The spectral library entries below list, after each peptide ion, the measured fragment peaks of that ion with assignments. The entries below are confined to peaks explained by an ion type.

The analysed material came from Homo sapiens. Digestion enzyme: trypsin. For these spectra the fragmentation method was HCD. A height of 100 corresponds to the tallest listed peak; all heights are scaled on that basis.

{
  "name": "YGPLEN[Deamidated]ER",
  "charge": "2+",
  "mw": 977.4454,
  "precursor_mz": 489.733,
  "peak_list": [[127.087, 7, "int GP-CO"], [136.076, 60, "imm. Y"], [155.082, 11, "int GP"], [158.093, 1, "y1-NH3"], [175.120, 17, "y1"], [183.150, 30, "int PL-CO"], [193.098, 11, "a2"], [211.145, 16, "int PL"], [221.093, 13, "b2"], [268.167, 3, "int GPL"], [286.152, 1, "y2-H2O"], [304.163, 100, "y2"], [318.147, 4, "b3"], [340.189, 5, "int PLE"], [379.689, 98, "y6^2+"], [401.180, 2, "y3-H2O"], [402.165, 3, "y3-NH3"], [408.200, 14, "y7^2+"], [419.190, 31, "y3"], [455.216, 9, "int PLEN[Deamidated]"], [530.223, 5, "y4-H2O"], [548.234, 63, "y4"], [661.319, 46, "y5"], [758.371, 34, "y6"], [815.394, 45, "y7"]]
}
Estimated probability: 99%